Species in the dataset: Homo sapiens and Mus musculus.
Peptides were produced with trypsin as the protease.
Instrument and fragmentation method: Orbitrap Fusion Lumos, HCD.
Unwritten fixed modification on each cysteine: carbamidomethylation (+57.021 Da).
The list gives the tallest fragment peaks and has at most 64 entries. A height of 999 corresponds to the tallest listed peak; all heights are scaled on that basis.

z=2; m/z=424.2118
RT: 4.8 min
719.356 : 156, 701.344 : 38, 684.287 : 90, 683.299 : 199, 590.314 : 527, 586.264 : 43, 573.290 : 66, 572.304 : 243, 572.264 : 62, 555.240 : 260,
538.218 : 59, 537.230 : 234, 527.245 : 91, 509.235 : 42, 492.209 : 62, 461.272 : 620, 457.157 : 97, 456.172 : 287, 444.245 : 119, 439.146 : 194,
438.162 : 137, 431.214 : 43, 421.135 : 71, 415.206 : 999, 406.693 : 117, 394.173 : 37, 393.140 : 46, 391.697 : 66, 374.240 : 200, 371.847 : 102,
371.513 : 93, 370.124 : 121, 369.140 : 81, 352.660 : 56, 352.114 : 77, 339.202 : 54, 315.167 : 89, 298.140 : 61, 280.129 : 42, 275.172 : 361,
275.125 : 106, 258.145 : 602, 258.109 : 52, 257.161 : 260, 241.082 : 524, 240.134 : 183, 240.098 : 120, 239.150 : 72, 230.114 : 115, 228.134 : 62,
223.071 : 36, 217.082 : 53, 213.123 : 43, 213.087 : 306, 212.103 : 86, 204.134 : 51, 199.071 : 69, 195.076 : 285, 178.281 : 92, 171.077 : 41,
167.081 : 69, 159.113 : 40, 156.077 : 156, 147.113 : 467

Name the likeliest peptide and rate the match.
#1 QEESVQK, 99%

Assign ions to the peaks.
147.113: y1 | 199.071: internal ES-H2O | 217.082: internal ES | 228.134: internal VQ | 230.114: a2 | 240.098: b2-H2O | 241.082: b2-NH3 | 257.161: y2-H2O | 258.109: b2 | 258.145: y2-NH3 | 275.172: y2 | 315.167: internal SVQ | 369.140: b3-H2O | 370.124: b3-NH3 | 374.240: y3 | 415.206: p-H2O++ | 444.245: y4-NH3 | 456.172: b4-H2O | 457.157: b4-NH3 | 461.272: y4 | 555.240: b5-H2O | 572.304: y5-H2O | 573.290: y5-NH3 | 590.314: y5 | 683.299: b6-H2O | 684.287: b6-NH3 | 701.344: y6-H2O | 719.356: y6

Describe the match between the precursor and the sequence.
Computed m/z 424.2114, giving +0.9 ppm error.

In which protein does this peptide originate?
ATPase family AAA domain-containing protein 3A (ATAD3A, Q9NVI7, Homo sapiens), residues 159 to 165 (other genes whose proteins hold it: 3).

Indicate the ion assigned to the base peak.
The signal at m/z 415.206 is annotated p-H2O++: the whole peptide after loss of water.

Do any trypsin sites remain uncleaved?
Missed cleavages: none.